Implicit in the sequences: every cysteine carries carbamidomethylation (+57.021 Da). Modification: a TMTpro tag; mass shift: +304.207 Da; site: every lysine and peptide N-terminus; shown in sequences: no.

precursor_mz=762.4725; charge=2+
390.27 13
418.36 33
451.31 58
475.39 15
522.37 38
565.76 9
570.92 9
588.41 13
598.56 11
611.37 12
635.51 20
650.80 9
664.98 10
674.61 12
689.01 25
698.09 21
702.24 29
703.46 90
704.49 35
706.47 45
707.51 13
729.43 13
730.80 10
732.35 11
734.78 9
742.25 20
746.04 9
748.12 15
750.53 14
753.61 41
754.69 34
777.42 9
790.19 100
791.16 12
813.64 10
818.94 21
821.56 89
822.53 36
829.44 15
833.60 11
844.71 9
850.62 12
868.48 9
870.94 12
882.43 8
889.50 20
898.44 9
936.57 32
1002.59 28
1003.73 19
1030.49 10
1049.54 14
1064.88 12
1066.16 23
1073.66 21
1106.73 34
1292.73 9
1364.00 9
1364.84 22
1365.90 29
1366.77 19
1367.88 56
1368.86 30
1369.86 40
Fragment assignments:
- y1, 451.31
- y2, 522.37
- y3, 635.51
- y4, 821.56
- y5, 936.57
- y6, 1049.54
- y7, 1106.73
- b1, 418.36
- b2, 475.39
- b3, 588.41
- b4, 703.46
- b5, 889.50
- b6, 1002.59
- b7, 1073.66
- a1, 390.27
- parent-H2O^2, 753.61
- b4+i, 704.49
- y4+i, 822.53
- b6+i, 1003.73
Assignment: IGLDWLAK - high
Elemental formula: C60[13C]14H120N12[15N]4O17
Precursor error: -4.2 ppm
Share of listed intensity explained: 44%
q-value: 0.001
Source protein: E1A-binding protein p400 (EP400, Q96L91)
Species: Homo sapiens
Observed mass: 1522.930 Da

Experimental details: Derived from Homo sapiens. The sample: strain: HEK293A; material: cells; extract: streptavidin pulldown of biotinylated proteins; multiplexed conditions: Galphaq(Q209L)-TurboID, Galphaq(wild type)-TurboID, TurboID-CaaX control. Enzyme: trypsin. MS2 spectra: CID, acquired on Orbitrap Fusion. Fragment tolerance: 0.5 m/z.